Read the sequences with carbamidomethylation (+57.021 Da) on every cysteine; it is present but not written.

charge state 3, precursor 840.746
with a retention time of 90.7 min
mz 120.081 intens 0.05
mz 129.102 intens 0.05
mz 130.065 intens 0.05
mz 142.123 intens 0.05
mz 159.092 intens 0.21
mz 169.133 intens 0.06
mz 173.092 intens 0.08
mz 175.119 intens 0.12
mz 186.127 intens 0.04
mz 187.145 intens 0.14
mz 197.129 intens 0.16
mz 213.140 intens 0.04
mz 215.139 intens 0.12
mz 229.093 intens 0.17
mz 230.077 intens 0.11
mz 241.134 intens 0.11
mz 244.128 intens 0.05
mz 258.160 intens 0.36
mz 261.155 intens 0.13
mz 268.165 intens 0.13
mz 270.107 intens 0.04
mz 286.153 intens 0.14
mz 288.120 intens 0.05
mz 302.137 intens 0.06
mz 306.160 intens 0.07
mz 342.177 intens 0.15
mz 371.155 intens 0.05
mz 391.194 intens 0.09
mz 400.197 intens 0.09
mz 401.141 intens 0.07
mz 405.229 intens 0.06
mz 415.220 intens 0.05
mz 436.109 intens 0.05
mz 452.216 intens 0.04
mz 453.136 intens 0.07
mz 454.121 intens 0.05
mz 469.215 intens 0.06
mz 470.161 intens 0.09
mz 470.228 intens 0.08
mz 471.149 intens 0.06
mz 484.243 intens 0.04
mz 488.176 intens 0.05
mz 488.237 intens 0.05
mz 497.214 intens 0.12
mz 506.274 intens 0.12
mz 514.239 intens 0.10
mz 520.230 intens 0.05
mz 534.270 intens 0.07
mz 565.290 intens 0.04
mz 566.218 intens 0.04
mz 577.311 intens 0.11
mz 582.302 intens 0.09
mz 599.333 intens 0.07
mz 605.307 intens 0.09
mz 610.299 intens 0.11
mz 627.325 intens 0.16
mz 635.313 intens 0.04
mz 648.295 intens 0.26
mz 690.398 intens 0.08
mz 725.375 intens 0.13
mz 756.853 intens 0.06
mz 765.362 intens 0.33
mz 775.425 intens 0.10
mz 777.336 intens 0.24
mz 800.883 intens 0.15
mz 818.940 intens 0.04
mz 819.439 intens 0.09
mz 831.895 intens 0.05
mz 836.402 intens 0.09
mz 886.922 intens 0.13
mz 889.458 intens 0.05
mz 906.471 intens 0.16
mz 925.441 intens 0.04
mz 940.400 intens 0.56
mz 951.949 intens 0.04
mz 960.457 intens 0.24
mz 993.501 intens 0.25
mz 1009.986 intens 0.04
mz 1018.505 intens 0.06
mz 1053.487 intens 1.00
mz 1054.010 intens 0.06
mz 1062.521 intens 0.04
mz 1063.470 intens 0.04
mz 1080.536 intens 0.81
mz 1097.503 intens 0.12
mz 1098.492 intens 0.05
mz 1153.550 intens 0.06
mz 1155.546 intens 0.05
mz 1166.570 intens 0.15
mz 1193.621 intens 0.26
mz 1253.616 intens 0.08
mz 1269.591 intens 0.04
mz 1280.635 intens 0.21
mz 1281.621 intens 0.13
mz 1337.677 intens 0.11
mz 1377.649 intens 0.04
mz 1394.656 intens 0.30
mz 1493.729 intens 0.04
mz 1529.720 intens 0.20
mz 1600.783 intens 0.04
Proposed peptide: ITAESVFTAAPYNHENGIACINK
Estimated probability: 0.99
Alternative assignments: none
Mods: only the fixed ones
Elemental formula: C110H170N30O36S
Calculated mass: 2519.2115 Da
Share of listed intensity explained: 23%
Measured neutral mass: 2519.216 Da
Order not fixed by the main ion series: I1-T2, A3-E4, P11-Y12, N16-I18, C20-I21, N22-K23
Explained peaks: 120.08 (Imm-F) | 129.10 (y1-H2O+) | 187.15 (a2+) | 197.13 (b2-H2O+) | 215.14 (b2+) | 244.13 (y2-NH3+) | 261.16 (y2+) | 268.17 (b3-H2O+) | 270.11 (int(AES-H2O)) | 288.12 (int(AES)) | 302.14 (int(TAE)) | 415.22 (b4+) | 484.24 (b5-H2O+) | 534.27 (y4+) | 605.31 (y5+) | 635.31 (y11++) | 756.85 (y13-NH3++) | 765.36 (y13++) | 800.88 (y14++) | 836.40 (y15++) | 886.92 (y16++) | 889.46 (y8+) | 951.95 (y17-NH3++) | 960.46 (y17++) | 1009.99 (y18++) | 1018.51 (y9+) | 1153.55 (y21++) | 1155.55 (y10+) | 1269.59 (y11+) | 1529.72 (y13+)
Probably mixed in: DNNGSISSSELATVMR, charge 2, m/z 840.90; its peaks: 175.12 (y1+) | 230.08 (b2+) | 306.16 (y2+) | 401.14 (b4+) | 405.23 (y3+) | 488.18 (b5+) | 506.27 (y4+) | 577.31 (y5+) | 690.40 (y6+) | 819.44 (y7+) | 906.47 (y8+) | 993.50 (y9+) | 1080.54 (y10+) | 1193.62 (y11+) | 1337.68 (y13+)

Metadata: Proteins were digested with trypsin. Method used for fragmentation: HCD.